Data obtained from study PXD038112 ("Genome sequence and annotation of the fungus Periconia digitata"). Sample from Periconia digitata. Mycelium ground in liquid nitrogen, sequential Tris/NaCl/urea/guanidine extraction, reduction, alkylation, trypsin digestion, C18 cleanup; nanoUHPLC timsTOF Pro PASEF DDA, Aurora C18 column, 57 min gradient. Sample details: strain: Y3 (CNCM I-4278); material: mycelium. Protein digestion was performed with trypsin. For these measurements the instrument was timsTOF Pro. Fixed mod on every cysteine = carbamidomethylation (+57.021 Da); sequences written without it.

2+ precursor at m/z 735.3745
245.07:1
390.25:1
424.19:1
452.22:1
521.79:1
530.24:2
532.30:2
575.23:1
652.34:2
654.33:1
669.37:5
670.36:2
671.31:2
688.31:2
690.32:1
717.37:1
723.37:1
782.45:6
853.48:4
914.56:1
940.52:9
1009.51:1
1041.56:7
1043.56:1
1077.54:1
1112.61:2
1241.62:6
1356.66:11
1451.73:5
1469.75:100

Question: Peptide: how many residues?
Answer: 15 residues in total.

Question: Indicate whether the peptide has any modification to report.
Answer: Negative.

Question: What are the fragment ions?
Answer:
y6	532.30
y7	669.37
y8	782.45
y9	853.48
y10	940.52
y11	1041.56
y12	1112.61
y13	1241.62
y14	1356.66
b5	530.24
b7	688.31
b10	1009.51
y7-NH3	652.34
precursor	1469.75

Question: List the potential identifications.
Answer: IDEATSALHAATAAK
Certainty: very strong, 99%

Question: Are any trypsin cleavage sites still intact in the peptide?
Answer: No.

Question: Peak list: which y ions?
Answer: y6, y7, y8, y9, y10, y11, y12, y13 and y14.

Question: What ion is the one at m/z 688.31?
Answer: At m/z 688.31 the ion is b7, which denotes the first 7 residues (IDEATSA), charge 1+.

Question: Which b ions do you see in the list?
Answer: b5, b7 and b10.